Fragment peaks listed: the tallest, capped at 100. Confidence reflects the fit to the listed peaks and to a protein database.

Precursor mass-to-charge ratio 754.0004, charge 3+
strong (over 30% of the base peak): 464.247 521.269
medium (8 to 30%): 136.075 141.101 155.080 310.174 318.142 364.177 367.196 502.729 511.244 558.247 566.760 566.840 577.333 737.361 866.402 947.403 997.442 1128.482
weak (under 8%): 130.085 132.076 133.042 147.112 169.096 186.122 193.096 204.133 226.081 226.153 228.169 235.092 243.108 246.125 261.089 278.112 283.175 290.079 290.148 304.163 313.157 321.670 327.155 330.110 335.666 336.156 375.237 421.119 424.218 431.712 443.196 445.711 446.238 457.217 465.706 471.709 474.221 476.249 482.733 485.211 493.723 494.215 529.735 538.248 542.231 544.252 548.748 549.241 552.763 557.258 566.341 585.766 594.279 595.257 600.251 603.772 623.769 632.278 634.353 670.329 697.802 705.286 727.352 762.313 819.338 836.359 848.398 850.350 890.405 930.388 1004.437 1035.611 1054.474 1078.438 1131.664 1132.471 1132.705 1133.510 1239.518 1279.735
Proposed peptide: [+57.0215]-KPSYHGYNQMMEC[+57.0215]LPGYK [65%]; alternatively K[+57.0215]PSYHGYNQMMEC[+57.0215]LPGYK [10%]; alternatively anything else [25%]
Fragment matches (best match):
mz,ion
464.247,y4
566.760,b9 2+
136.075,immonium Y
997.442,y8
866.402,y7
367.196,y3
318.142,int PGY
502.729,b8 2+
155.080,int PG
737.361,y6
1128.482,y9
310.174,y2
364.177,b6 2+
947.403,b15 2+
558.247,b9-NH3 2+
577.333,y5
147.112,y1
670.329,b5
130.085,y1-NH3
485.211,int PSYH
421.119,int MEC[+57.0215]
243.108,int NQ
632.278,b10 2+
848.398,y7-H2O
446.238,y4-H2O
335.666,b5 2+
261.089,int ME
542.231,int PSYHG
762.313,b12 2+
890.405,b7
445.711,b7 2+
283.175,b2
186.122,b1
494.215,b8-NH3 2+
133.042,immonium C(cam)
727.352,b6
1239.518,y10-NH3
278.112,int YN
623.769,b10-NH3 2+
290.079,int EC[+57.0215]
697.802,b11 2+
493.723,b8-H2O 2+
327.155,b5-NH3 2+

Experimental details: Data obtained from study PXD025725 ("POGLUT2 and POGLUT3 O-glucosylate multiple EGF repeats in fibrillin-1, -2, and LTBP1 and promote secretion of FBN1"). organism=Homo sapiens. Sample details: strain: HEK293T; material: recombinant protein purified from conditioned medium; genotype: wild type; protein: LTBP1. Enzyme: trypsin. Instrument: Q Exactive; fragmentation: HCD.